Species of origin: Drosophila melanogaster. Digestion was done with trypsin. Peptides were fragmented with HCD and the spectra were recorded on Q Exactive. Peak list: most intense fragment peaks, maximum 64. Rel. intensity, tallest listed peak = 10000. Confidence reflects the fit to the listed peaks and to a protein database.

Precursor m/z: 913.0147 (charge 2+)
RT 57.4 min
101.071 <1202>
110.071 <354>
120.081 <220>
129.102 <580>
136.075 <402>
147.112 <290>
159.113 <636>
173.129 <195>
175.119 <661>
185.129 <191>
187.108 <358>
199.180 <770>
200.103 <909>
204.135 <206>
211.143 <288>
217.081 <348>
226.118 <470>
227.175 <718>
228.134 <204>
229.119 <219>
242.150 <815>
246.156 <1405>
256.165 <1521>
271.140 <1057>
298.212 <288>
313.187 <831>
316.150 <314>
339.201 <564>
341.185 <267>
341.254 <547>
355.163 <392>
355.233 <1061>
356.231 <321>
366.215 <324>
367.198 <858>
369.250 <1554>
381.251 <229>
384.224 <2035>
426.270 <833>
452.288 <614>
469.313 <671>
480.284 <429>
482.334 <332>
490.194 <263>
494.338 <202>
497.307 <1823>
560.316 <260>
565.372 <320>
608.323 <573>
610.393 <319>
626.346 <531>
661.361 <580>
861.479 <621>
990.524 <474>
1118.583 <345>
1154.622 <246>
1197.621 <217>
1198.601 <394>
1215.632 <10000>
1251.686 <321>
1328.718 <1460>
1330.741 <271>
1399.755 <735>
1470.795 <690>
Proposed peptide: ILQAALPQETVTSNIAR, high, 99%
Mods: none
Precursor mass error: +2.4 ppm
Explained intensity: 75%
Bonds covered: 12 of 16
Protein: Translation initiation factor eIF2B subunit beta (eIF2Bbeta, O76863)
Position in protein: 60-76
Neutral mass: 1824.015 Da
Residues the ladder does not order: T10-V11, S13-I15
Ion assignments: y1 175.119 | y2 246.156 | y5 560.316 | y6 661.361 | y8 861.479 | y9 990.524 | y10 1118.583 | y11 1215.632 | y11++ 608.323 | y12 1328.718 | y13 1399.755 | y14 1470.795 | b2 227.175 | b3 355.233 | b4 426.270 | b5 497.307 | b6 610.393 | y11-H2O 1197.621 | y11-NH3 1198.601 | b5-NH3 480.284 | a2 199.180 | a5 469.313 | int(AL) 185.129 | int(QA) 200.103 | int(LP) 211.143 | int(PQ) 226.118 | int(NI) 228.134 | int(LQ) 242.150 | int(AAL) 256.165 | int(QAA) 271.140 | int(LQA) 313.187 | int(LPQ) 339.201 | int(PQE) 355.163 | int(LQAA) 384.224 | immonium Q 101.071